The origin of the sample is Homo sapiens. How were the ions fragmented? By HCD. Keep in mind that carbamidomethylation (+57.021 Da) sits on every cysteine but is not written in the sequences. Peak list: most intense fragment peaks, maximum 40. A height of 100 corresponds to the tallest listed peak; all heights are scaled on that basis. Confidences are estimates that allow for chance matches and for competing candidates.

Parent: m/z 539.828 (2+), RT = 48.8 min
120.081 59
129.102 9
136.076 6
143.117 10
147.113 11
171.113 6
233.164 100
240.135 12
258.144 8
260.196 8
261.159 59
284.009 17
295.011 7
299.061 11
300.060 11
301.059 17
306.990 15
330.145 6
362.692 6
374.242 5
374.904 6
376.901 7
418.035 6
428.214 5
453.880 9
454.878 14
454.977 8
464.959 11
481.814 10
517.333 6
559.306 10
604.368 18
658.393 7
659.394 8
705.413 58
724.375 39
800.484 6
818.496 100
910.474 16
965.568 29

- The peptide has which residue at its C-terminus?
  K (lysine).

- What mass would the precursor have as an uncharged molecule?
  M = (m/z − 1.00728) × 2 = 1077.641 Da.

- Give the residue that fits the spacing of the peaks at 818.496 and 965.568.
  Subtraction gives 147.072, which matches the residue mass of phenylalanine (F) (147.068).

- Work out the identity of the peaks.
  120.08 → immonium F
129.10 → y1-H2O
143.12 → int. GL-CO
147.11 → y1
171.11 → int. GL
233.16 → a2
240.14 → int. SGL-H2O
258.14 → int. SGL
260.20 → y2
261.16 → b2
374.24 → b3
517.33 → y5
604.37 → y6
705.41 → y7
800.48 → y8-H2O
818.50 → y8
965.57 → y9

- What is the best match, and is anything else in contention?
  1. IFLTSSGLIK, probability 0.99

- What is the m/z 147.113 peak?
  The ion y1 gives the peak at m/z 147.113; it corresponds to the last residue (K), charge 1+.

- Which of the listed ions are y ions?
  y1, y2, y5, y6, y7, y8 and y9.

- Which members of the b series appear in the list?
  b2 and b3.